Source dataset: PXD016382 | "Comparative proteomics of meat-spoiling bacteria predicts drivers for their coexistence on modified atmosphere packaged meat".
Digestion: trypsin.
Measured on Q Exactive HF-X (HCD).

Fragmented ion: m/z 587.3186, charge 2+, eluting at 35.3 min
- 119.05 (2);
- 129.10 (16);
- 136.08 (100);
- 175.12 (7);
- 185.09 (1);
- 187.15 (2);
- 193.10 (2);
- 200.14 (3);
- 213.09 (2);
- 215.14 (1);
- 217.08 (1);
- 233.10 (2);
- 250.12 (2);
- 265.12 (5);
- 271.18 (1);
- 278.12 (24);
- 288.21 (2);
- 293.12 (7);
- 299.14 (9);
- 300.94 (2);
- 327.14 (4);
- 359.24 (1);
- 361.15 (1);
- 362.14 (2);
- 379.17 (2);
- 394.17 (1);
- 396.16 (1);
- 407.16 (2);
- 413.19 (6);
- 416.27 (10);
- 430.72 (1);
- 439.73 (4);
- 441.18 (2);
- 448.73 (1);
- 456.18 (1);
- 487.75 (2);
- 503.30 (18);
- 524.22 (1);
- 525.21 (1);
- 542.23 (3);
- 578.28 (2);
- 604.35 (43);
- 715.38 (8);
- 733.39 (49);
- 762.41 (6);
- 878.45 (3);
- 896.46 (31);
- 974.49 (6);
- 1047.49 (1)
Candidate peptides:
1) AKPDPEIFEK [0.60]
2) other [0.40]
Peak annotations:
733.39 b7-H2O
974.49 y8
762.41 y6
200.14 b2
487.75 y8 2+